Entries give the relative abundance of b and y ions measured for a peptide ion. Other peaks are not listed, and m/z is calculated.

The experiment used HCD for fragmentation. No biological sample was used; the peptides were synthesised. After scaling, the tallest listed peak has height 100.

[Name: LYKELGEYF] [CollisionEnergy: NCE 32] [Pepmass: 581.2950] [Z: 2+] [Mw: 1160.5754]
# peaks
166.086 = 100% y1, 277.155 = 10% b2
329.150 = 61% y2, 405.250 = 5% b3
417.224 = 4% b7^2, 534.292 = 20% b4
628.298 = 5% y5, 647.376 = 15% b5
704.398 = 9% b6, 833.440 = 45% b7
885.435 = 52% y7, 996.504 = 15% b8
1048.499 = 19% y8

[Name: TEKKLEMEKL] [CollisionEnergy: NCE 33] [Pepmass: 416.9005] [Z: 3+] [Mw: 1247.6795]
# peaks
132.102 = 90% y1, 231.098 = 48% b2
260.197 = 100% y2, 260.644 = 2% y4^2
300.689 = 9% b5^2, 359.193 = 5% b3
365.211 = 5% b6^2, 389.239 = 27% y3
430.731 = 7% b7^2, 445.754 = 14% y7^2
487.287 = 17% b4, 495.252 = 9% b8^2
509.802 = 56% y8^2, 520.280 = 51% y4
559.300 = 23% b9^2, 574.323 = 13% y9^2
600.372 = 14% b5, 649.323 = 59% y5
729.414 = 12% b6, 762.407 = 37% y6
860.455 = 9% b7, 890.502 = 41% y7
989.497 = 11% b8

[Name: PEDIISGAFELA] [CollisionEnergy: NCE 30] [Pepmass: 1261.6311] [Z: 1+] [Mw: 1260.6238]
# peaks
227.103 = 15% b2, 342.130 = 98% b3
455.214 = 100% b4, 568.298 = 32% b5
655.330 = 13% b6, 712.351 = 8% b7
783.388 = 20% b8, 930.457 = 9% b9
1059.499 = 11% b10

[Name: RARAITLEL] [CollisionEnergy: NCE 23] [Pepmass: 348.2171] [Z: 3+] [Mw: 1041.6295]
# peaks
132.102 = 22% y1, 192.627 = 1% b3^2
228.146 = 1% b2, 261.145 = 1% y2
284.688 = 1% b5^2, 335.211 = 15% b6^2
384.247 = 1% b3, 391.753 = 38% b7^2
456.275 = 100% b8^2, 669.415 = 1% b6
782.500 = 1% b7

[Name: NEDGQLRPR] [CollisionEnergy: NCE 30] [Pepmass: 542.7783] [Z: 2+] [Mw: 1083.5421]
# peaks
175.119 = 9% y1, 244.093 = 7% b2
272.172 = 13% y2, 363.722 = 100% y6^2
421.236 = 23% y7^2, 726.437 = 3% y6
813.385 = 7% b7

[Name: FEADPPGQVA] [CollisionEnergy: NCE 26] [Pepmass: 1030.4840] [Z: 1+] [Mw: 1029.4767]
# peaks
277.118 = 1% b2, 348.155 = 1% b3
463.182 = 2% b4, 471.256 = 8% y5
560.235 = 4% b5, 568.309 = 100% y6
657.288 = 2% b6, 683.336 = 4% y7
714.309 = 3% b7, 754.373 = 1% y8
842.368 = 18% b8, 941.436 = 16% b9

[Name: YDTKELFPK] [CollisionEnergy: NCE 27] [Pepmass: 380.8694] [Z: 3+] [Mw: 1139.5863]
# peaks
122.586 = 1% y2^2, 147.113 = 21% y1
196.121 = 1% y3^2, 244.166 = 100% y2
252.663 = 1% y4^2, 254.624 = 1% b4^2
279.098 = 14% b2, 319.145 = 1% b5^2
375.687 = 1% b6^2, 380.145 = 1% b3
381.231 = 30% y6^2, 391.234 = 26% y3
431.755 = 74% y7^2, 489.269 = 94% y8^2
504.318 = 15% y4, 508.240 = 1% b4
633.361 = 40% y5, 637.283 = 6% b5
750.367 = 5% b6, 761.456 = 14% y6
862.503 = 1% y7, 897.435 = 2% b7

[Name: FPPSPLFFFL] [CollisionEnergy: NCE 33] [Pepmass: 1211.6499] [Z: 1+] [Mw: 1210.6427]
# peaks
245.128 = 68% b2, 279.170 = 28% y2
342.181 = 19% b3, 426.239 = 5% y3
429.213 = 38% b4, 526.266 = 9% b5
573.307 = 6% y4, 639.350 = 88% b6
783.444 = 40% y6, 786.419 = 65% b7
870.476 = 4% y7, 933.487 = 34% b8
967.529 = 12% y8, 1064.582 = 100% y9
1080.555 = 6% b9

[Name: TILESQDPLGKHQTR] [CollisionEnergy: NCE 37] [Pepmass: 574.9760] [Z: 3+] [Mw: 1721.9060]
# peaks
175.119 = 20% y1, 215.139 = 77% b2
276.167 = 11% y2, 328.223 = 6% b3
404.225 = 16% y3, 420.246 = 6% y7^2
468.772 = 69% y8^2, 526.286 = 8% y9^2
541.284 = 38% y4, 633.831 = 33% y11^2
669.379 = 12% y5, 698.352 = 5% y12^2
726.401 = 50% y6, 754.894 = 19% y13^2
839.485 = 9% y7, 936.537 = 100% y8
1051.564 = 15% y9